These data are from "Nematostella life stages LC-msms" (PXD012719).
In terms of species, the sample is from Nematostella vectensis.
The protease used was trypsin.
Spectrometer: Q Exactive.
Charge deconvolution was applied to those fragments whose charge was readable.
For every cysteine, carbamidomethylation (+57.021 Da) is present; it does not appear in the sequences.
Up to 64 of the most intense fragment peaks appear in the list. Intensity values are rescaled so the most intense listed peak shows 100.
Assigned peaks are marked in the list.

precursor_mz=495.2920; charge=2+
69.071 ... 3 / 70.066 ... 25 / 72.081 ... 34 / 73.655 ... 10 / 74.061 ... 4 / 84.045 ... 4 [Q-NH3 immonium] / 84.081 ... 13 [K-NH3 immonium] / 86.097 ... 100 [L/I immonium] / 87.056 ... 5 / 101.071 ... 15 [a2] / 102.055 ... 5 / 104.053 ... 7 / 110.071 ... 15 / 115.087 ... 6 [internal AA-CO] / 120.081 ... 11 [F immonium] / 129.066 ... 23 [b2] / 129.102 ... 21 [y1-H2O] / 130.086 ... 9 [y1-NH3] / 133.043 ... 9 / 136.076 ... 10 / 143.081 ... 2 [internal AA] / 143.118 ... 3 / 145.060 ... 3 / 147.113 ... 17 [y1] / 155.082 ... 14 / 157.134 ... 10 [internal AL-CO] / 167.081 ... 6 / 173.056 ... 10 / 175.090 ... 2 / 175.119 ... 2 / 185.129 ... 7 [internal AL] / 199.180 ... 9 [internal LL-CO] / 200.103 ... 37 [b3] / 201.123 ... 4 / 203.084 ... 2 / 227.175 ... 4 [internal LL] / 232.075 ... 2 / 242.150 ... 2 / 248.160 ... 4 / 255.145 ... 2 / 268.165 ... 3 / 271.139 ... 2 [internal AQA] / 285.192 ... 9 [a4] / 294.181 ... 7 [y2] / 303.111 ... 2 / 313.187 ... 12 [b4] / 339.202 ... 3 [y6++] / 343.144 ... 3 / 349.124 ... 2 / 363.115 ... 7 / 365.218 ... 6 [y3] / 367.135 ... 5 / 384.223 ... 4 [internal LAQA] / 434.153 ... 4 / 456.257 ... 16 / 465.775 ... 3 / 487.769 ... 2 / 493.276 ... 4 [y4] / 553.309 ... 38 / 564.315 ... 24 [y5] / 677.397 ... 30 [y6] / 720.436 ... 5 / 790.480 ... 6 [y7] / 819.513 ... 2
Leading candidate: GAALLAQAFK, secure, 99%
Chemical formula: C46H76N12O12 | Monoisotopic mass: 988.5706 Da | Mass error: -1.1 ppm | Matched intensity: 59% | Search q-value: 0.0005 | Protein: Prohibitin (NEMVEDRAFT_v1g177481, A7RG85) | Protein positions: 220-229 | Organism: Nematostella vectensis | Order taken from the database: G1-A2